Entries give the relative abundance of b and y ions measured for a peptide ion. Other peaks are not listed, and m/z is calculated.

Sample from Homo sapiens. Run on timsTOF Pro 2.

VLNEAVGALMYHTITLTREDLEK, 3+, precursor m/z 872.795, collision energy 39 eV
213.160(25) = b2
327.203(29) = b3
389.239(32) = y3
456.245(37) = b4
527.282(16) = b5
552.798(43) = y9^2
626.351(26) = b6
633.309(21) = y5
683.372(17) = b7
728.394(52) = y12^2
754.409(10) = b8
789.410(19) = y6
809.925(62) = y13^2
875.446(31) = y14^2
890.458(28) = y7
931.988(19) = y15^2
967.506(17) = y16^2
996.017(100) = y17^2
998.534(37) = b10
1045.551(42) = y18^2
1081.070(44) = y19^2
1145.591(30) = y20^2
1202.612(7) = y21^2
1217.674(41) = y10
1318.721(7) = y11

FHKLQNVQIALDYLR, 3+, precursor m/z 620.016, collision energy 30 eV
285.135(75) = b2
413.230(34) = b3
434.245(63) = b7^2
451.266(66) = y3
526.314(40) = b4
566.293(60) = y4
679.377(60) = y5
750.414(76) = y6
768.415(16) = b6
785.922(100) = b13^2
787.457(57) = y13^2
863.499(69) = y7
991.557(15) = y8
995.542(54) = b8

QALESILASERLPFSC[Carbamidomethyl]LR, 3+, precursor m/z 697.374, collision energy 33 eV
529.262(27) = b5
535.266(33) = y4
589.311(53) = y9^2
632.827(51) = y10^2
668.346(72) = y11^2
724.888(59) = y12^2
779.387(65) = y6
781.430(31) = y13^2
824.946(100) = y14^2
826.467(40) = b8
889.467(70) = y15^2
892.471(11) = y7
946.009(47) = y16^2
981.527(41) = y17^2
1264.647(48) = y10